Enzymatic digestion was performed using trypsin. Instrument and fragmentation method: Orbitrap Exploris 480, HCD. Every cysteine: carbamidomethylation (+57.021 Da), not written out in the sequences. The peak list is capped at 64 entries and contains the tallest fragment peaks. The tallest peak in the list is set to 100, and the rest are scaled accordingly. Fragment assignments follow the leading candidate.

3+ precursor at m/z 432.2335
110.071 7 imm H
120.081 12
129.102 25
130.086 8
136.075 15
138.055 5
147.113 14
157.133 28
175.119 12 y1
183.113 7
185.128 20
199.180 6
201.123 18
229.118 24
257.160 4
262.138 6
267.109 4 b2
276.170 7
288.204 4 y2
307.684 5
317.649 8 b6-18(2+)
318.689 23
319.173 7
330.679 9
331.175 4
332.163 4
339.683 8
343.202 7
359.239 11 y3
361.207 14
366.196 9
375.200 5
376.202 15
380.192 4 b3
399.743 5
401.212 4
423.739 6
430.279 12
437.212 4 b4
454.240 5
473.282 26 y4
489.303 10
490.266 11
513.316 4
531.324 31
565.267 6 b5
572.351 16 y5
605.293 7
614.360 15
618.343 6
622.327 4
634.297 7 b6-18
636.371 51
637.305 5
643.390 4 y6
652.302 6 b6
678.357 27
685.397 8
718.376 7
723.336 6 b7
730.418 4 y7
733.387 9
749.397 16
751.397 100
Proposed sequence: HEIGQSAVNALR [very high]
Modifications: none | Molecular formula: C54H91N19O18 | Calculated monoisotopic mass: 1293.6789 Da | Explained intensity: 17% | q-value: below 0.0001 | Neutral mass: 1293.679 Da | Order not fixed by the main ion series: H1-E2